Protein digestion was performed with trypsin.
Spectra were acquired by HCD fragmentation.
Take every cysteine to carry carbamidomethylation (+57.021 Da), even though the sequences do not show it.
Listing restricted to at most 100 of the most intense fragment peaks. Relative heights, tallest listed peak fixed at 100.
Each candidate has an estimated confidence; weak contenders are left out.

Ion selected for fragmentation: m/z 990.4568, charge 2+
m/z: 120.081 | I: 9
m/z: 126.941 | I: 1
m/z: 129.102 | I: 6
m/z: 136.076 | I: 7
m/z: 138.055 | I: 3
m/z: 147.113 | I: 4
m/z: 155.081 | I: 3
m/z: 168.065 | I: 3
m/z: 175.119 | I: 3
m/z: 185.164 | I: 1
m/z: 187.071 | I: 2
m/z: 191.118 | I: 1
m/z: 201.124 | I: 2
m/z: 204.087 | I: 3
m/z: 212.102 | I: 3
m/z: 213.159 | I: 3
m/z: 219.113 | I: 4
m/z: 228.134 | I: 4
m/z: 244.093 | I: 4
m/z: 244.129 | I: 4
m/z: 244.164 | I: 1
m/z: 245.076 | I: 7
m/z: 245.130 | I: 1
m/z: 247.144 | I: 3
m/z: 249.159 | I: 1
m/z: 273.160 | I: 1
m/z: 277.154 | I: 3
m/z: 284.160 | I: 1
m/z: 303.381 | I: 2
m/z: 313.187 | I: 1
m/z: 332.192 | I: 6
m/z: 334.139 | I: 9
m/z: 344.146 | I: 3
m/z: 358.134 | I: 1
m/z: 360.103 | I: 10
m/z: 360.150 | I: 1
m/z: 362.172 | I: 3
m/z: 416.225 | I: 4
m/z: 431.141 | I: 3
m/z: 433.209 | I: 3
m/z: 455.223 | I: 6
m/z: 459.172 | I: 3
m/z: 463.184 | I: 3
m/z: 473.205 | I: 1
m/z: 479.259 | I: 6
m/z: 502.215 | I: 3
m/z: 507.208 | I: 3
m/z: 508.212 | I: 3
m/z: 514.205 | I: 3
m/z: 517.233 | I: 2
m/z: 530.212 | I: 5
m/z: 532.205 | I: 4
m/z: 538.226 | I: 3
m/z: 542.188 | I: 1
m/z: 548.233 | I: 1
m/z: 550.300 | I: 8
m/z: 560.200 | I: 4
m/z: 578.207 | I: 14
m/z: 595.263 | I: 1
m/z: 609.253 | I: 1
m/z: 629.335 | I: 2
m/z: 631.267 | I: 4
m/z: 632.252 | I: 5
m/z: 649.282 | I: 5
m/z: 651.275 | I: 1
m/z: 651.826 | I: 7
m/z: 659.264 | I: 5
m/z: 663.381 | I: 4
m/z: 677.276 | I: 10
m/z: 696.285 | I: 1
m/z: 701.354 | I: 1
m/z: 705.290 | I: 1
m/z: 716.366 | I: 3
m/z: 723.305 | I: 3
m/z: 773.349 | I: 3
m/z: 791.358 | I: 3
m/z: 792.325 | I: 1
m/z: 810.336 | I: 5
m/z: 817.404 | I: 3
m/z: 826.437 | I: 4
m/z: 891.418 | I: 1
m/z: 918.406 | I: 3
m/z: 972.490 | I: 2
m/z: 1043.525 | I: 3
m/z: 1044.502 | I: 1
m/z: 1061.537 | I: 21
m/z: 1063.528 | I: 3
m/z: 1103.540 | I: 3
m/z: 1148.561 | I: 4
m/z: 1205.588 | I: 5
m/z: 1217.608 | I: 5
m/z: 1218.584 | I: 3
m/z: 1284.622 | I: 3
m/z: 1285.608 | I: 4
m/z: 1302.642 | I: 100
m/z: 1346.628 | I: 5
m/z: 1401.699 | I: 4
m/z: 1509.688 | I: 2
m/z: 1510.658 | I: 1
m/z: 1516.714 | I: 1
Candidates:
- INENYENNYYIAFGQK [90%]
Modifications: none
Formula: C90H126N22O29
Monoisotopic mass: 1978.9061 Da
Precursor error: -3.6 ppm
Explained intensity: 16%
Backbone bonds with an ion: 11 of 15
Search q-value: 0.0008
Observed mass: 1978.899 Da
Fragment ions: 120.081 imm. F, 129.102 y1-18, 136.076 imm. Y, 147.113 y1, 228.134 b2, 332.192 y3, 479.259 y4, 550.300 y5, 663.381 y6, 826.437 y7, 972.490 y8-17, 1103.540 y9, 1217.608 y10, 1346.628 y11, 1509.688 y12